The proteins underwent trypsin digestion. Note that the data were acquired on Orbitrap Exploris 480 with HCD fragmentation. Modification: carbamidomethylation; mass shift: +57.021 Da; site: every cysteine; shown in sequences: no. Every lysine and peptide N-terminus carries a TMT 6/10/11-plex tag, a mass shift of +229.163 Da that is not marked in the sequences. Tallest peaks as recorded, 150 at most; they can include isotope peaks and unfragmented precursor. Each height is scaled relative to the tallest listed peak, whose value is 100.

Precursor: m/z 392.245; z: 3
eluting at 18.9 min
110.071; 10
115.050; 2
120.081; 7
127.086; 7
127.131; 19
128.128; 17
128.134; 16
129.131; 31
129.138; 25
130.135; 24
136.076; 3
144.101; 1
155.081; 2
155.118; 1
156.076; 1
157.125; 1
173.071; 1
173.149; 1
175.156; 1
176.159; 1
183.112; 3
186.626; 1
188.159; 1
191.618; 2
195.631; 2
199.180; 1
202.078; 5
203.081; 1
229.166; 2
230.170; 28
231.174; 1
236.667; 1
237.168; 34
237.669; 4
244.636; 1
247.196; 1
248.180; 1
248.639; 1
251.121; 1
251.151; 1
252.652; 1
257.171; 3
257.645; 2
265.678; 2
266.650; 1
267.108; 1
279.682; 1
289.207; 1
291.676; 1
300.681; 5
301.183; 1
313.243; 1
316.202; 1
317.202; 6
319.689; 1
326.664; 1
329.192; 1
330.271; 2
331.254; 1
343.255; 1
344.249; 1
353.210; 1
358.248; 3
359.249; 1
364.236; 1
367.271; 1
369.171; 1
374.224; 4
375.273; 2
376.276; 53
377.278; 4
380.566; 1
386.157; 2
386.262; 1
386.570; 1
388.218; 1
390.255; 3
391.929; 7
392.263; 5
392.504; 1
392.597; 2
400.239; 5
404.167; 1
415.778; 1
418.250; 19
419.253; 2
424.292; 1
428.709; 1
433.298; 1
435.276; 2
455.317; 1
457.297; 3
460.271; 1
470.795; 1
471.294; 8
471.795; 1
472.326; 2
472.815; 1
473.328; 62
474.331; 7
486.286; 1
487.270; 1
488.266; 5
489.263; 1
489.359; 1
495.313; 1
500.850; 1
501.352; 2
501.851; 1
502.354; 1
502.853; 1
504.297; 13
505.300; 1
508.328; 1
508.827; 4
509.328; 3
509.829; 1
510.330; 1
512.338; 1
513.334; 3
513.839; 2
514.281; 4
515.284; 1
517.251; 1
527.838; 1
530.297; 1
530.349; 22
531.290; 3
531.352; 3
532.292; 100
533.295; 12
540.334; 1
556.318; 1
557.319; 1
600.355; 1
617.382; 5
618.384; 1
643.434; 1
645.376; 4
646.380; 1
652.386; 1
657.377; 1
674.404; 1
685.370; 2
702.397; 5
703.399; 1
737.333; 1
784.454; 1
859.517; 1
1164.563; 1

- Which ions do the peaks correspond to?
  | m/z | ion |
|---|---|
| 127.086 | internal-GP-CO |
| 127.131 | tag reporter |
| 128.128 | tag reporter |
| 128.134 | tag reporter |
| 129.131 | tag reporter |
| 129.138 | tag reporter |
| 130.135 | tag reporter |
| 155.081 | internal-GP |
| 230.170 | cleaved tag |
| 231.174 | cleaved tag iso1 |
| 237.168 | y2^2 |
| 237.669 | y2^2 iso1 |
| 265.678 | y3^2 |
| 289.207 | a1 |
| 317.202 | b1 |
| 376.276 | y1 |
| 377.278 | y1 iso1 |
| 386.570 | prec-NH3^3 |
| 390.255 | a2 |
| 400.239 | b2-H2O |
| 418.250 | b2 |
| 419.253 | b2 iso1 |
| 455.317 | y2-H2O |
| 473.328 | y2 |
| 474.331 | y2 iso1 |
| 504.297 | a3 |
| 505.300 | a3 iso1 |
| 512.338 | y3-H2O |
| 514.281 | b3-H2O |
| 515.284 | b3-H2O iso1 |
| 530.349 | y3 |
| 531.352 | y3 iso1 |
| 532.292 | b3 |
| 533.295 | b3 iso1 |
| 617.382 | a4 |
| 618.384 | a4 iso1 |
| 643.434 | y4 |
| 645.376 | b4 |
| 646.380 | b4 iso1 |
| 674.404 | a5 |
| 685.370 | b5-NH3 |
| 702.397 | b5 |
| 703.399 | b5 iso1 |

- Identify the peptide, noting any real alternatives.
  1) STNLGPK, 99%

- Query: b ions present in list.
  b1, b2, b3, b4 and b5.

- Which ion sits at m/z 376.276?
  The ion at m/z 376.276 is y1, corresponding to the last residue (K), charge 1+.

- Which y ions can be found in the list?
  y1, y2, y3 and y4.